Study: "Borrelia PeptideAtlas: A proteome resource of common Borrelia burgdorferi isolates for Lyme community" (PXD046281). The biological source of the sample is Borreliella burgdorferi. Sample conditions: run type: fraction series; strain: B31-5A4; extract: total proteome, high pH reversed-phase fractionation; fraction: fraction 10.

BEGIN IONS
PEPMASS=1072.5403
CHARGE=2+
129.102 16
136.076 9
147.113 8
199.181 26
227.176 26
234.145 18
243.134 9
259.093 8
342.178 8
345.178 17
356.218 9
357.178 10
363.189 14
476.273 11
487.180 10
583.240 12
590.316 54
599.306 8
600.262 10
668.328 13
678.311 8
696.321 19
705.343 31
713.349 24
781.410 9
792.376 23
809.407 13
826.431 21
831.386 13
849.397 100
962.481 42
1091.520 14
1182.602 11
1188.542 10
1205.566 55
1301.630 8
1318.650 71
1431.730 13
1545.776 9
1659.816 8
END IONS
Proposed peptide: ILEENNIINEIGSN[Deamidated]NIESK, probability 90% or ILEENNIINEIGSNN[Deamidated]IESK, probability 5%
The peaks do not settle the modification site.
PTMs: deamidation on N14; Molecular formula: C90H150N24O36; Calculated mass: 2143.0645 Da; Mass error: +0.7 ppm; Share of listed intensity explained: 92%; Bond coverage: 17 of 18; Measured neutral mass: 2143.066 Da; Order not fixed by the main ion series: none
Ions assigned (best match):
mz,ion
129.102,y1-H2O
147.113,y1
199.181,a2
227.176,b2
234.145,y2
243.134,internal LE
259.093,internal EE
342.178,internal NNI
345.178,y3-H2O
356.218,b3
357.178,internal INE
363.189,y3
476.273,y4
487.180,internal EENN
590.316,y5
599.306,b5
696.321,b6-NH3
705.343,y6
713.349,b6
792.376,y7
809.407,b7-NH3
826.431,b7
831.386,y8-H2O
849.397,y8
962.481,y9
1091.520,y10
1182.602,b10
1188.542,y11-NH3
1205.566,y11
1301.630,y12-NH3
1318.650,y12
1431.730,y13
1545.776,y14
1659.816,y15